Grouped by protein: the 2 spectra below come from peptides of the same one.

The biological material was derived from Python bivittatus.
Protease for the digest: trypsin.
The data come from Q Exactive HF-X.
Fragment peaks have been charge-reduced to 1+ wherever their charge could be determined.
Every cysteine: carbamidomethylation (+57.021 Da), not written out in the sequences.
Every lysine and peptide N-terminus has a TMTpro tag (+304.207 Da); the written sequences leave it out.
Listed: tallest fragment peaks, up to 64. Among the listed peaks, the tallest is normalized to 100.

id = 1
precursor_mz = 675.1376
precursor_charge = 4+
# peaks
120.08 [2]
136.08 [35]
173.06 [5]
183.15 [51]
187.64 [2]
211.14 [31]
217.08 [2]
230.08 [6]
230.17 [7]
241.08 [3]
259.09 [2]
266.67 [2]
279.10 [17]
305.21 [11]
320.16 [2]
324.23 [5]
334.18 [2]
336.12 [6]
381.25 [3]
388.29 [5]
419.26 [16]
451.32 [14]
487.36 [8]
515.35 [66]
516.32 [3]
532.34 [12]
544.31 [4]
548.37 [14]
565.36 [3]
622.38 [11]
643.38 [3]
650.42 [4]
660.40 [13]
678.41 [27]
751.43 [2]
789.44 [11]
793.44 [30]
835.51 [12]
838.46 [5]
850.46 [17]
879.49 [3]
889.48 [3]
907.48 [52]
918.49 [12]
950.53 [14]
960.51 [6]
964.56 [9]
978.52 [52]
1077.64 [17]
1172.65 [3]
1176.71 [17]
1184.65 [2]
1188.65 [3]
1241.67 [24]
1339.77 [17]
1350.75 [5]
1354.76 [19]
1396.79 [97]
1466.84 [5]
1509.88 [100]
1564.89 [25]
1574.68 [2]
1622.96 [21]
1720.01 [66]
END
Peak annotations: 136.08 Imm-Y | 173.06 int. DG | 183.15 int. PI-CO | 211.14 int. PI | 230.08 int. DGG | 279.10 int. YD | 305.21 cleaved tag | 320.16 int. GYV | 324.23 int. PII | 334.18 int. IGY | 336.12 int. YDG | 381.25 int. PIIG | 451.32 y1 | 487.36 a2 | 515.35 b2 | 544.31 int. PIIGY | 548.37 y2 | 643.38 int. PIIGYV | 650.42 a3 | 660.40 b3-H2O | 678.41 b3 | 793.44 b4 | 835.51 y4 | 850.46 b5 | 879.49 a6 | 889.48 b6-H2O | 907.48 b6 | 950.53 a7 | 960.51 b7-H2O | 964.56 y5 | 978.52 b7 | 1077.64 y6 | 1176.71 y7 | 1188.65 b9 | 1339.77 y8 | 1396.79 y9 | 1509.88 y10 | 1622.96 y11 | 1720.01 y12
Best match: PLYDGGAPIIGYVIEMRPK [99%]

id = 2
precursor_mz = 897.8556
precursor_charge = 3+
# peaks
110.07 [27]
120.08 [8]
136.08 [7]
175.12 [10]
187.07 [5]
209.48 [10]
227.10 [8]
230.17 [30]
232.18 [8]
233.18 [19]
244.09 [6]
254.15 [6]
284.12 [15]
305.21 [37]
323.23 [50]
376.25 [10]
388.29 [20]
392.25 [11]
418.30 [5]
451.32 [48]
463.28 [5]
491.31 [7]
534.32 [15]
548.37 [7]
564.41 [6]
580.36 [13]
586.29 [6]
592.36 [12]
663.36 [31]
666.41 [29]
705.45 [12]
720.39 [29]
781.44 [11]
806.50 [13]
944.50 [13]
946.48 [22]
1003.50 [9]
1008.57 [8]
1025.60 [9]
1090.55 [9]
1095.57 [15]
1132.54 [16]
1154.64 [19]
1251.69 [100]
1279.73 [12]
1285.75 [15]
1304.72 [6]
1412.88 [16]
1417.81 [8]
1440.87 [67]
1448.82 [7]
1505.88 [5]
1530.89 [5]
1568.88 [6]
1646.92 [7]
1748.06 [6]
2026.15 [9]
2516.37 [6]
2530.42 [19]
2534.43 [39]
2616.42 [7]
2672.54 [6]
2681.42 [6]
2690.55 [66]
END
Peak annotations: 136.08 Imm-Y | 305.21 cleaved tag | 392.25 b1 | 451.32 y1 | 491.31 b2 | 586.29 int. PPLYD | 592.36 b3 | 666.41 y4 | 705.45 b4 | 781.44 y5 | 806.50 b5 | 944.50 y6 | 1008.57 b6 | 1154.64 y8 | 1251.69 y9 | 1412.88 a7 | 1440.87 b7 | 1748.06 b10 | 2026.15 b12
Best match: SVTLTW[Oxidation]KPPLYDGGTK [90%]

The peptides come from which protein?
Titin (TTN, A0A9F5I8Y1).